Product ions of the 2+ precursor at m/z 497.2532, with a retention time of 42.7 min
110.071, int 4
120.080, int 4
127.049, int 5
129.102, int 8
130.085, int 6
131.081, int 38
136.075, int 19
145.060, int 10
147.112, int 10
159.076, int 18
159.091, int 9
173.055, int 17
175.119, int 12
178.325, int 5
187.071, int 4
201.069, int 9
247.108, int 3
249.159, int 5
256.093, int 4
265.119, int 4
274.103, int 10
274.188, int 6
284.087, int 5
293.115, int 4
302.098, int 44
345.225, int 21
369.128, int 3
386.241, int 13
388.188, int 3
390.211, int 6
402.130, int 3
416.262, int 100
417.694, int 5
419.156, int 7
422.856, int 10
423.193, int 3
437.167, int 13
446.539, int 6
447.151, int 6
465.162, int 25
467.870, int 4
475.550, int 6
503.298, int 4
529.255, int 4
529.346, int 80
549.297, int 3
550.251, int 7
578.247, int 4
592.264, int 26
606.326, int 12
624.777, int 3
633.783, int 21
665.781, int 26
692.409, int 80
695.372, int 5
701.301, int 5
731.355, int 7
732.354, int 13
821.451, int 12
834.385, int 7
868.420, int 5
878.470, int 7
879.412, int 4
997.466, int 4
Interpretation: N[Deamidated]GEYIAAVR, 0.99
Modified residues: deamidation on N1 | Chemical formula: C43H68N12O15 | Calculated mass: 992.4927 Da | Backbone bonds with an ion: 8 of 8 | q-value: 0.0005 | Residues whose order the peaks leave open: none
Peak labels:
- y(1), 175.119
- y(2), 274.188
- y(3), 345.225
- y(4), 416.262
- y(5), 529.346
- y(6), 692.409
- y(7), 821.451
- y(8), 878.470
- b(2), 173.055
- b(3), 302.098
- b(4), 465.162
- b(5), 578.247
- b(3)-H2O, 284.087
- b(4)-H2O, 447.151
- a(2), 145.060
- a(3), 274.103
- a(4), 437.167
- a(5), 550.251
- int(GE-CO), 159.076
- int(GE), 187.071
- int(EY-CO), 265.119
- int(EY), 293.115
- imm(Y), 136.075

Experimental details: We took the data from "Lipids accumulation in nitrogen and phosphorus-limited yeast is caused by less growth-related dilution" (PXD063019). Species listed for the study: Yarrowia lipolytica and Rhodotorula toruloides. The sample: strain: IFO0880; material: cells; method: label-free data-dependent acquisition, Orbitrap Fusion Lumos. Digestion of the proteins employed trypsin. The peptide ions were fragmented by HCD.